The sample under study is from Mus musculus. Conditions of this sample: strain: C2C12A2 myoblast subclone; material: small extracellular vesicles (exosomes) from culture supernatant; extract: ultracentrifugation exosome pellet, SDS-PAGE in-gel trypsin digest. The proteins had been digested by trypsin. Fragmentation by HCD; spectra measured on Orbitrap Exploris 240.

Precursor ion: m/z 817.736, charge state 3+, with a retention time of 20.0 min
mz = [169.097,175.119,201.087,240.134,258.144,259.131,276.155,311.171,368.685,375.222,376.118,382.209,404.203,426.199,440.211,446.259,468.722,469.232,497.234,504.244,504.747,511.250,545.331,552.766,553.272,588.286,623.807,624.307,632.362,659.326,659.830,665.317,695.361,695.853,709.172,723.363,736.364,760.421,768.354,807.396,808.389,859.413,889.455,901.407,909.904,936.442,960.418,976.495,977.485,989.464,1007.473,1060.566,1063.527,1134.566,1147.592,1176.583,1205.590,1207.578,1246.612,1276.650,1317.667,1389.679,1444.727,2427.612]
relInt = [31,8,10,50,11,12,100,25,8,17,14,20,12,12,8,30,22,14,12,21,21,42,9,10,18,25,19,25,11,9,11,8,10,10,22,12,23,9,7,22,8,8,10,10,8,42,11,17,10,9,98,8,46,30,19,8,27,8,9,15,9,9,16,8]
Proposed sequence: APAAAEPQAEAPAAAASSEQSVAVKE (likely, 65%); PAAAAEPQAEAPAAAASSEQSVAVKE (unlikely, 30%)
Two adjacent residues could be the other way round.
Peak labels for the leading candidate: 276.155 [y_2], 375.222 [y_3], 446.259 [y_4], 545.331 [y_5], 632.362 [y_6], 760.421 [y_7], 889.455 [y_8], 976.495 [y_9], 1063.527 [y_10], 1134.566 [y_11], 1205.590 [y_12], 1276.650 [y_13], 1444.727 [y_15], 169.097 [b_2], 240.134 [b_3], 311.171 [b_4], 382.209 [b_5], 511.250 [b_6], 736.364 [b_8], 807.396 [b_9], 936.442 [b_10], 1007.473 [b_11], 1246.612 [b_14], 258.144 [y_2-H2O], 259.131 [y_2-NH3], 989.464 [b_11-H2O], 201.087 [AE internal], 426.199 [AEPQ internal], 440.211 [PAAAE internal], 497.234 [PQAEA internal]